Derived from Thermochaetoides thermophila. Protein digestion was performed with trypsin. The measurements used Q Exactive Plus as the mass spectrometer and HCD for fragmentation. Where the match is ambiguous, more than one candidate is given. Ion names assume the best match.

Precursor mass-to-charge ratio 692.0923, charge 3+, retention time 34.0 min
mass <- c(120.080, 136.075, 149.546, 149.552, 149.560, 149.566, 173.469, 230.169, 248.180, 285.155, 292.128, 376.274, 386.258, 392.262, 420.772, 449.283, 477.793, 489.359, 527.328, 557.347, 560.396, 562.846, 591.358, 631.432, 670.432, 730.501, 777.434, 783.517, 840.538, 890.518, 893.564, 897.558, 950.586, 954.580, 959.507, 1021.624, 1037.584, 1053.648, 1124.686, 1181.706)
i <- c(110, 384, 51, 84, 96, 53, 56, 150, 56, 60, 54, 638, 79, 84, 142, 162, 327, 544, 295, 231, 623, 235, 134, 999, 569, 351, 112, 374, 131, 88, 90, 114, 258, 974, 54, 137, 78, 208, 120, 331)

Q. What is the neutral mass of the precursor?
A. 2073.255 Da [(m/z − 1.00728) × 3].

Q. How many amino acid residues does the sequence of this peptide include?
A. 17 residues long.

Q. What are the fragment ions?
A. 376.27 (y_1 +K(+229.16)), 489.36 (y_2 +I), 560.40 (y_3 +A), 631.43 (y_4 +A), 730.50 (y_5 +V), 893.56 (y_6 +Y), 950.59 (y_7 +G), 1021.62 (y_8 +A), 557.35 (b_3 +(+229.16)-DLV), 670.43 (b_4 +I), 783.52 (b_5 +I), 840.54 (b_6 +G), 897.56 (b_7 +G), 954.58 (b_8 +G), 1053.65 (b_9 +V), 1124.69 (b_10 +A), 1181.71 (b_11 +G), 285.16 (int. IGGG), 292.13 (int. AGY), 136.08 (Y immonium), 230.17 (cleaved tag)

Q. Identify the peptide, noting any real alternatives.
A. {"(+229.16)-DLVIIGGGVAGYVAAIK(+229.16)": 0.99}

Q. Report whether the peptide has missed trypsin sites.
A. Count: 0.

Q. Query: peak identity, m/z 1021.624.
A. m/z 1021.624 is y_8: the last 8 residues (AGYVAAIK), charge 1+.